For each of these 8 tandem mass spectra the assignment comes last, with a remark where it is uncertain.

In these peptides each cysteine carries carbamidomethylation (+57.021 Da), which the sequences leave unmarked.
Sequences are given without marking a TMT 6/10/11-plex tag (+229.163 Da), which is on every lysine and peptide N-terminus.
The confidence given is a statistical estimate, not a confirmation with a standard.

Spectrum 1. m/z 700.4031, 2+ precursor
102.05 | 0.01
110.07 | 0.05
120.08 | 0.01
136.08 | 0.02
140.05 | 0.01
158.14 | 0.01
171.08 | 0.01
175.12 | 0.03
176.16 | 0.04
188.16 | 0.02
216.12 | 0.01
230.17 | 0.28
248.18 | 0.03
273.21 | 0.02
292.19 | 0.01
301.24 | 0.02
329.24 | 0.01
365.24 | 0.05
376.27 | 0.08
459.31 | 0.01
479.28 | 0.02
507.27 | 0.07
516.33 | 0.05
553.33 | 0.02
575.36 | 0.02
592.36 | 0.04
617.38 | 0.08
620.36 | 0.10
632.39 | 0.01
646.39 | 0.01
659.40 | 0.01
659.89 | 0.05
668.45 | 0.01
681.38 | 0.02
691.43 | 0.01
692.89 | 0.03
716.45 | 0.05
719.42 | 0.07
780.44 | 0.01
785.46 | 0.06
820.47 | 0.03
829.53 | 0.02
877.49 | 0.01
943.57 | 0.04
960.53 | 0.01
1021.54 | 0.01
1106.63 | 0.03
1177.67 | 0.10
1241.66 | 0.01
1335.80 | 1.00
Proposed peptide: YNLVTGM[Oxidation]K (prob. 90%)
Identified fragments: Y immonium (136.08) | cleaved tag (230.17) | a1 (365.24) | y1 (376.27) | y2-CH4SO (459.31) | a2 (479.28) | b2 (507.27) | y3-CH4SO (516.33) | a3 (592.36) | y4-CH4SO (617.38) | b3 (620.36) | y4 (681.38) | a4 (691.43) | y5-CH4SO (716.45) | b4 (719.42) | y5 (780.44) | b5 (820.47) | y6-CH4SO (829.53) | b6 (877.49) | y7-CH4SO (943.57) | b7-CH4SO (960.53)

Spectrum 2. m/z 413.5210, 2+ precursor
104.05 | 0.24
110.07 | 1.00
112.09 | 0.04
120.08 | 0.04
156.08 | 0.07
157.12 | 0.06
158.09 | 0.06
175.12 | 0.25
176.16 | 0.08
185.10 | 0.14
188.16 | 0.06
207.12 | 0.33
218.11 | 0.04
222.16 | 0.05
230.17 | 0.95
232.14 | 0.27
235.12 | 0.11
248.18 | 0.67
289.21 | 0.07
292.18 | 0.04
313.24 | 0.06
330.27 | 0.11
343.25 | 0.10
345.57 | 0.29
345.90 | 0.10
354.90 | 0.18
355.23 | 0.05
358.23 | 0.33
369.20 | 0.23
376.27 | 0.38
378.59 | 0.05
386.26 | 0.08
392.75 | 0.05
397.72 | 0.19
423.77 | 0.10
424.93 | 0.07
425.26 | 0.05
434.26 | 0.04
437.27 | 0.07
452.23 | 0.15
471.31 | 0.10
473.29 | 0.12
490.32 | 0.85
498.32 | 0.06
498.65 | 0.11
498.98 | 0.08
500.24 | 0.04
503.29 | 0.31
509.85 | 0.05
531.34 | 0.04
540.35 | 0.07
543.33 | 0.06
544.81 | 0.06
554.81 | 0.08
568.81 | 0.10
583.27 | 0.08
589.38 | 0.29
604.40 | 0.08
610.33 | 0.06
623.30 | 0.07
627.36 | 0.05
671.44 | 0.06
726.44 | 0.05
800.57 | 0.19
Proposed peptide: unassigned

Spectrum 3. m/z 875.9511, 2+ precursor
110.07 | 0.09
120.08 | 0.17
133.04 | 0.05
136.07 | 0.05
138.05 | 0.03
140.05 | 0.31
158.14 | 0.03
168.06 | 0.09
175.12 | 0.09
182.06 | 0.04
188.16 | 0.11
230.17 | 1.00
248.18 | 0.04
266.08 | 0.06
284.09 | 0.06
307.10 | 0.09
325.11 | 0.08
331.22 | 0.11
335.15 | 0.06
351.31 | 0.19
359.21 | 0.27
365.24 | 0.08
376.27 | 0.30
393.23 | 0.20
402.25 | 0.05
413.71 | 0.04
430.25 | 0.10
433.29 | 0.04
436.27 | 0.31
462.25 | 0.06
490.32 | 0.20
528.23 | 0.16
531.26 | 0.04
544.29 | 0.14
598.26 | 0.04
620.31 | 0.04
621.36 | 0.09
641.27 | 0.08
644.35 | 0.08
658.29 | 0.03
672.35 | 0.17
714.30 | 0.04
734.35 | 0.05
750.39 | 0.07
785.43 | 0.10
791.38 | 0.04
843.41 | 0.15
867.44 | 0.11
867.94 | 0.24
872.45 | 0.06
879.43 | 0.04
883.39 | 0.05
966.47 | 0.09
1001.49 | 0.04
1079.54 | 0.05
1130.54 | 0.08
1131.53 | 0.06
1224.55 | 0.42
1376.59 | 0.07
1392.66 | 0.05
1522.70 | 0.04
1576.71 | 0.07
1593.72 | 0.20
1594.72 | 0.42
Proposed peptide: EANQLSEEMNK (prob. 99%)
Identified fragments: cleaved tag (230.17) | a1 (331.22) | b1 (359.21) | y1 (376.27) | a2 (402.25) | b2 (430.25) | y2 (490.32) | b3 (544.29) | y3 (621.36) | a4 (644.35) | b4 (672.35) | b5 (785.43) | precursor-NH3++ (867.44) | y6 (966.47) | b8 (1130.54)

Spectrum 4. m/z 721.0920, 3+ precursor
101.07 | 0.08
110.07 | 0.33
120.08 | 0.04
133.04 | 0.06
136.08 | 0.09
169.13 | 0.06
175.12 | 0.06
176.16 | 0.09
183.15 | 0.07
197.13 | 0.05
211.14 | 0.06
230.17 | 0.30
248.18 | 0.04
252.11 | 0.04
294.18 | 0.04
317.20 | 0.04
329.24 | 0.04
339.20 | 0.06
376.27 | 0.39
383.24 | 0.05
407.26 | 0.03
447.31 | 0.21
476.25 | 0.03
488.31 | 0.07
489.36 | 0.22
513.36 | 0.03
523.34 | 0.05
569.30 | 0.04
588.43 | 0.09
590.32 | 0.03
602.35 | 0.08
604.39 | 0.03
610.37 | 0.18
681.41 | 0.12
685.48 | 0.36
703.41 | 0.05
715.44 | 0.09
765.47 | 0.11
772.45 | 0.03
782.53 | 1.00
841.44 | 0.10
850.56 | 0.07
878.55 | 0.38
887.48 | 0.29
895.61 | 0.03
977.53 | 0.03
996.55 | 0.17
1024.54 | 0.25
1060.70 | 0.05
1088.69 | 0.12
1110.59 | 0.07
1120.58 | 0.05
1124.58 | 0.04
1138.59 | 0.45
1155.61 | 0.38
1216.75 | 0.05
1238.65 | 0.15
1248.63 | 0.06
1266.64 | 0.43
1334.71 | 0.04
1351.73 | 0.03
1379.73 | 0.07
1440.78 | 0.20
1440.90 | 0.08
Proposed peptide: VCLIGDHNQLPPVIK (prob. 99%)
Identified fragments: Q immonium (101.07) | H immonium (110.07) | C(cam) immonium (133.04) | int(PV-CO) (169.13) | int(LP-CO) (183.15) | int(PV) (197.13) | int(LP) (211.14) | cleaved tag (230.17) | int(HN) (252.11) | int(PPV) (294.18) | b1 (329.24) | int(QLP) (339.20) | y1 (376.27) | int(LPPV) (407.26) | y2 (489.36) | y3 (588.43) | b3 (602.35) | y4 (685.48) | b4 (715.44) | b5 (772.45) | y5 (782.53) | b6 (887.48) | y6 (895.61) | a7 (996.55) | b7 (1024.54) | a8 (1110.59) | b8-H2O (1120.58) | b8 (1138.59) | a9 (1238.65) | b9-H2O (1248.63) | b9 (1266.64) | a10 (1351.73) | b10 (1379.73)

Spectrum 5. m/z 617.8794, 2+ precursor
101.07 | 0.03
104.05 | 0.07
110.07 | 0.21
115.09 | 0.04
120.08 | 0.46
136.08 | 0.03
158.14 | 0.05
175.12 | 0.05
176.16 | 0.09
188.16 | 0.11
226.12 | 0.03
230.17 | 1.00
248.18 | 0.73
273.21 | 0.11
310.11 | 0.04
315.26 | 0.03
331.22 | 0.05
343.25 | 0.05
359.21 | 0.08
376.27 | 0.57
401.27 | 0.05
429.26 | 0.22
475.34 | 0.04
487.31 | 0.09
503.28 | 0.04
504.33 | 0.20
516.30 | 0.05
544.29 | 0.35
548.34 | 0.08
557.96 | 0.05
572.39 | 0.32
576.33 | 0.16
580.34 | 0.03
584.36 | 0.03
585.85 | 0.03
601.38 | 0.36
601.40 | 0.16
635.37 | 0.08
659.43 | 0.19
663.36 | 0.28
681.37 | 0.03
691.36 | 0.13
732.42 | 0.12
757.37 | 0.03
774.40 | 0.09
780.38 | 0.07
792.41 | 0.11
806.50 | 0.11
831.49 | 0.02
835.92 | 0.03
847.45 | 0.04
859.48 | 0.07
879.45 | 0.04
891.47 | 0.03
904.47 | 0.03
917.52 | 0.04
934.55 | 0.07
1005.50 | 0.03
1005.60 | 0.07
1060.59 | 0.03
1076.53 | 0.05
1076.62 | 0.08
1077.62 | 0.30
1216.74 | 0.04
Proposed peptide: AQFSPVK (prob. 95%)
Identified fragments: Q immonium (101.07) | F immonium (120.08) | cleaved tag (230.17) | a1 (273.21) | y1 (376.27) | a2 (401.27) | b2 (429.26) | y2 (475.34) | a3 (548.34) | y3 (572.39) | b3 (576.33) | a4 (635.37) | y4 (659.43) | b4 (663.36) | y5 (806.50) | a6 (831.49) | b6 (859.48) | y6-NH3 (917.52) | y6 (934.55)

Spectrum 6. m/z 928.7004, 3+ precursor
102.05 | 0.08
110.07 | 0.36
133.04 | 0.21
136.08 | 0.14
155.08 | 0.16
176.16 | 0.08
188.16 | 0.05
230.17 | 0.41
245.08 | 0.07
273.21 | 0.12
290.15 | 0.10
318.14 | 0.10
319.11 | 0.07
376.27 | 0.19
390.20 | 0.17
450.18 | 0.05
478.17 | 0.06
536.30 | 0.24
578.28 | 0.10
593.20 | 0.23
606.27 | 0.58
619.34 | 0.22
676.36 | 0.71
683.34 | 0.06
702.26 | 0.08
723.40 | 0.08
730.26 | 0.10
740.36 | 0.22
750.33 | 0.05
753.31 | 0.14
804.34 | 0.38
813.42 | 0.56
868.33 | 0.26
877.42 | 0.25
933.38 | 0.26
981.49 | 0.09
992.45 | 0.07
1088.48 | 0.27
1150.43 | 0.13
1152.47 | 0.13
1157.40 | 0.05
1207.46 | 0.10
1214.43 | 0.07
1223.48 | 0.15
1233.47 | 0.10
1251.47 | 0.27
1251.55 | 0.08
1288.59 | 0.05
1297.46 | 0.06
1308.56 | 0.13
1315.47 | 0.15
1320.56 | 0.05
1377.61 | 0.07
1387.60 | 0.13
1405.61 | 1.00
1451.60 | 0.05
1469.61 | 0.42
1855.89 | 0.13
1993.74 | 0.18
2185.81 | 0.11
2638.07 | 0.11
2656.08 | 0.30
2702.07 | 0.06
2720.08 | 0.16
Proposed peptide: CTDM[Oxidation]DECGTPGYCDHGM[Oxidation]CK (prob. 99%)
Identified fragments: E immonium (102.05) | H immonium (110.07) | C(cam) immonium (133.04) | Y immonium (136.08) | cleaved tag (230.17) | int(PGY) (318.14) | int(CGT) (319.11) | y1 (376.27) | b1 (390.20) | int(PGYC) (478.17) | y2 (536.30) | a3 (578.28) | int(PGYCD) (593.20) | b3 (606.27) | y3-CH4SO (619.34) | y4-CH4SO (676.36) | y3 (683.34) | int(PGYCDH) (730.26) | y4 (740.36) | b4 (753.31) | b5-CH4SO (804.34) | y5-CH4SO (813.42) | b5 (868.33) | y5 (877.42) | b6-CH4SO (933.38) | y6 (992.45) | y7-CH4SO (1088.48) | b8-CH4SO (1150.43) | y7 (1152.47) | b7 (1157.40) | b8 (1214.43) | b9-CH4SO (1251.47) | y8-CH4SO (1251.55) | b9-H2O (1297.46) | y9-CH4SO (1308.56) | b9 (1315.47) | y10-CH4SO (1405.61) | y10-H2O (1451.60) | y10 (1469.61)

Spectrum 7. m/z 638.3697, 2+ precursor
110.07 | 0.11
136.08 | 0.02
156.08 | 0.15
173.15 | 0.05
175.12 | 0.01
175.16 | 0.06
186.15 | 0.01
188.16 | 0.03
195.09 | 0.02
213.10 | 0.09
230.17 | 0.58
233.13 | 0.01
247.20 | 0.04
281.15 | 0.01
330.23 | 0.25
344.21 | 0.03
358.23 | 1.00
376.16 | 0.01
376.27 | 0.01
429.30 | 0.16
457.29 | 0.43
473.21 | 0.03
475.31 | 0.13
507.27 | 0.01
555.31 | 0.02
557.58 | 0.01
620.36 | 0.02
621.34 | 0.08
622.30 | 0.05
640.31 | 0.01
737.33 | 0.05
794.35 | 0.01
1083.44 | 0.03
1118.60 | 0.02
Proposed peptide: no confident match

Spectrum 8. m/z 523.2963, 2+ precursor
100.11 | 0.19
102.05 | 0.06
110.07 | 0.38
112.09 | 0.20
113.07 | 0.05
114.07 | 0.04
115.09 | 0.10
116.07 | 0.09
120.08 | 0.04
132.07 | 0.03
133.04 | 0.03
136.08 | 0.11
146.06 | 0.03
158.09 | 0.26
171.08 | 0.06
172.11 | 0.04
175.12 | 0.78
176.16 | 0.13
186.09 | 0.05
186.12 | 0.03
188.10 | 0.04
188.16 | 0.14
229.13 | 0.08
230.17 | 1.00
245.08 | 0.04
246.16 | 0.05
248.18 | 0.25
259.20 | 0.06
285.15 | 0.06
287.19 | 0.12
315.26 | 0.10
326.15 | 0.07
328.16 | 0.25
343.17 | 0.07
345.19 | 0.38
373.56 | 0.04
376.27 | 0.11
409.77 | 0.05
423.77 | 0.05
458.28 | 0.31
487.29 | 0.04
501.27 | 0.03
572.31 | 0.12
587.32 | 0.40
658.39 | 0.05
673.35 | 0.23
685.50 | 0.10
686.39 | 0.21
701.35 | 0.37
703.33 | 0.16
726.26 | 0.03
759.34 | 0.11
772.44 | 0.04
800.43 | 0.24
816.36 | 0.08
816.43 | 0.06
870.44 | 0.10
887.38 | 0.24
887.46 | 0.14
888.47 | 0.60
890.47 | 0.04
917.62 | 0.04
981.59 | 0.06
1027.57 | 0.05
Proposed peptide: IDEVNAR (prob. 85%); alternatively something unlisted (prob. 15%)
Identified fragments: E immonium (102.05) | R-NH3 immonium (112.09) | y1-NH3 (158.09) | y1 (175.12) | y2-NH3 (229.13) | cleaved tag (230.17) | y2 (246.16) | int(VNA) (285.15) | a1 (315.26) | y3-NH3 (343.17) | b2 (458.28) | b3 (587.32) | a4 (658.39) | b4 (686.39) | y6 (703.33) | a5 (772.44) | b5 (800.43)

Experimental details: Sample: Nematostella vectensis. Proteolysis was carried out with trypsin. What were the spectra measured on? Q Exactive.